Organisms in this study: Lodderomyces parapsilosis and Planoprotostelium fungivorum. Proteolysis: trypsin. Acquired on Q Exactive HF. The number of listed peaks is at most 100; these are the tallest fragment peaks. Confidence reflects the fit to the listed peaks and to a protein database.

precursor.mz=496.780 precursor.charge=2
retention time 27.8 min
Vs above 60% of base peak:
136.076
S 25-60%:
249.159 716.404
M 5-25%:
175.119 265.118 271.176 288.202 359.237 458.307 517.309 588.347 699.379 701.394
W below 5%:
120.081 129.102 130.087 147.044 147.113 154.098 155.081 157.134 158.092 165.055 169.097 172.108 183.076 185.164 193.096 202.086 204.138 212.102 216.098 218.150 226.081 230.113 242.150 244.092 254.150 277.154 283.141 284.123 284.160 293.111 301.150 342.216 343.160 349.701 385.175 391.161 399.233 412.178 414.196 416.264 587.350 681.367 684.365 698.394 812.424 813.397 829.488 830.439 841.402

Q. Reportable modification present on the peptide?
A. No reportable modification.

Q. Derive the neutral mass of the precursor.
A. Taking the proton mass 1.00728 off the m/z and then multiplying by 2 gives 991.545 Da.

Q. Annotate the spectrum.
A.
175.119 y1
288.202 y2
416.264 y3
517.309 y4
588.347 y5
716.404 y6
829.488 y7
277.154 b2
158.092 y1-NH3
271.176 y2-NH3
399.233 y3-NH3
698.394 y6-H2O
699.379 y6-NH3
349.701 y6-H2O++
249.159 a2
212.102 int(TQ-H2O)
230.113 int(TQ)
242.150 int(IQ)
283.141 int(QAT-H2O)
301.150 int(QAT)
136.076 Y immonium

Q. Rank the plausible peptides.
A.
1. YIQATQLR (confidence 99%)
Further peaks fit a co-eluting peptide: YENEVALR (2+, m/z 497.25): b2 293.111, y3 359.237, y4 458.307, y5 587.350, y6 701.394, y7 830.439